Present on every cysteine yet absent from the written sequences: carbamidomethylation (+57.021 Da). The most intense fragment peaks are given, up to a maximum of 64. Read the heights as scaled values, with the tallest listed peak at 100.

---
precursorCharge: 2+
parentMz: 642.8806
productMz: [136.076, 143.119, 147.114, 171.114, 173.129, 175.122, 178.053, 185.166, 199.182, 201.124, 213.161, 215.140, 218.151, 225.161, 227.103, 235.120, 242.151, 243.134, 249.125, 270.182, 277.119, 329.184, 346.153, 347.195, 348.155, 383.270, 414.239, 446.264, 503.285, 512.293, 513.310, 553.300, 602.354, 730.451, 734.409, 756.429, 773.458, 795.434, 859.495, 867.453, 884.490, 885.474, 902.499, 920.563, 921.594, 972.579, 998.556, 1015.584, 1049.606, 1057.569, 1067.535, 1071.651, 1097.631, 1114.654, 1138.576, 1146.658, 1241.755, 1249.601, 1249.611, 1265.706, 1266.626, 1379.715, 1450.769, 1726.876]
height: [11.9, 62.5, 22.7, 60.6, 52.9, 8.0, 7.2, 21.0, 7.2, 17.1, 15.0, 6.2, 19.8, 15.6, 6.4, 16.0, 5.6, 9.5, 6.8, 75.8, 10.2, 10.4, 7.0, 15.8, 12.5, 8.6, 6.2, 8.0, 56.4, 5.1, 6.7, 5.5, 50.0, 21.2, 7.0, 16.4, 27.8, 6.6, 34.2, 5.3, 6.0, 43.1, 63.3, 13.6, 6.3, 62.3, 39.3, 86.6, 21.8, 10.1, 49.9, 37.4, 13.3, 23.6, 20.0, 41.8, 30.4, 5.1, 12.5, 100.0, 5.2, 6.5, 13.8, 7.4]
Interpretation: GIVLEK[Carbamyl]VGVEAK
Certainty: 90%
Other contenders: -
Intensity explained: 56%; Cleavages seen: 10 of 11; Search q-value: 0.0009; From protein: Small ribosomal subunit protein uS12 (RPS23, P62266); Residues: 49-60; Precursor neutral mass: 1283.747 Da; Residues whose order the peaks leave open: G1-I2
Assignments:
mz,ion
143.119,a2
147.114,y1
171.114,b2
185.166,internal-IV-28
201.124,y2-17
213.161,internal-IV
215.140,internal-LE-28
218.151,y2
243.134,internal-LE
270.182,b3
329.184,y3-18
347.195,y3
383.270,b4
414.239,internal-LEK[Carbamyl]
446.264,y4
503.285,y5
513.310,internal-VLEK[Carbamyl]
602.354,y6
756.429,y7-17
773.458,y7
884.490,y8-18
885.474,y8-17
902.499,y8
920.563,b9-18
998.556,y9-17
1015.584,y9
1049.606,b10-18
1097.631,y10-17
1114.654,y10

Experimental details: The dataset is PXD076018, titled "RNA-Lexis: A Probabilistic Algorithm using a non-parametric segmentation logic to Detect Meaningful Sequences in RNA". The sample was taken from Homo sapiens. The protease here was trypsin. Source instrument: Orbitrap Exploris 480. Peaks come from MaxQuant's processed lists, in which most multiply charged fragments are given as 1+.